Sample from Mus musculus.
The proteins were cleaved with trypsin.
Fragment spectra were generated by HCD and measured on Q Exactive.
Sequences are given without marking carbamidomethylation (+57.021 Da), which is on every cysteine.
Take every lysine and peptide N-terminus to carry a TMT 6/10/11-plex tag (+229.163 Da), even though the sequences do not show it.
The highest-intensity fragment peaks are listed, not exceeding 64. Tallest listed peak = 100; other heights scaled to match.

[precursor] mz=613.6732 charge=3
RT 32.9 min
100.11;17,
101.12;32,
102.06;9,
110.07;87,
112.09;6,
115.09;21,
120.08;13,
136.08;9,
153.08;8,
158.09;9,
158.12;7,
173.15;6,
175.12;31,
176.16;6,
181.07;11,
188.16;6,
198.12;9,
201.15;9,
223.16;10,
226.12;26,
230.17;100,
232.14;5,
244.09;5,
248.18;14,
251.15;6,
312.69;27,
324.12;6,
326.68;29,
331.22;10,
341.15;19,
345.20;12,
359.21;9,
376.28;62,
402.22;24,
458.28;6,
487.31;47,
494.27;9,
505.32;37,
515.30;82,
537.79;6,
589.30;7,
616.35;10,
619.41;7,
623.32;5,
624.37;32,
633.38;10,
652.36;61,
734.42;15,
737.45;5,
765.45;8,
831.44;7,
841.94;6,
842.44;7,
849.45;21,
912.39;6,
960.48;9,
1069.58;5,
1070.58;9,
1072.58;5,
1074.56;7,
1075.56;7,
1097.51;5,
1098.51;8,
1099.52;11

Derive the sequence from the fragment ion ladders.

From precursor m/z 613.6732 and charge 3+, the neutral mass comes to 1837.998 Da.

The y ladder begins at 19.018 (water plus a proton) and is read from the C-terminus:
y1 376.28: +357.26 = K(+229.16)
y2 505.32: +129.04 = E
y3 633.38: +128.06 = Q
y4 734.42: +101.04 = T
y5 849.45: +115.03 = D
y7 1074.56: +225.11 = a gap that could be P + Q
Subtracting the last y ion from MH+: 764.45 = a gap, not read here

b ions: N-terminus first, starting mass one proton (1.007):
b1 345.20: +344.19 = perhaps D, after taking off the terminal +229.16
b2 402.22: +57.02 = G
b3 515.30: +113.08 = L/I
b4 652.36: +137.06 = H
b5 765.45: +113.09 = L/I

Putting the steps together: [344.19]GLHL[225.11]DTQEK. This is not a full sequence. Leu and Ile weigh the same, so both are written L.

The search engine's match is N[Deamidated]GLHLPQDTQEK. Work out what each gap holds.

- [TMT6plex]-N[Deamidated]: calculated 344.190, observed 344.19
- PQ: calculated 225.111, observed 225.11
Total: 1837.994 Da calculated, 1837.998 Da from the precursor.

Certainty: confident
Explained peaks: 376.28 [y1], 505.32 [y2], 633.38 [y3], 734.42 [y4], 849.45 [y5], 1074.56 [y7], 537.79 [y7++], 345.20 [b1], 402.22 [b2], 515.30 [b3], 652.36 [b4], 326.68 [b4++], 765.45 [b5], 616.35 [y3-NH3], 831.44 [y5-H2O], 960.48 [y6-NH3], 487.31 [a3], 624.37 [a4], 737.45 [a5], 198.12 [int PQ-CO], 223.16 [int LH-CO], 226.12 [int PQ], 244.09 [int QD], 251.15 [int LH], 341.15 [int PQD], 102.06 [imm(E)], 110.07 [imm(H)], 230.17 [intact tag], 1075.56 [y7 iso1]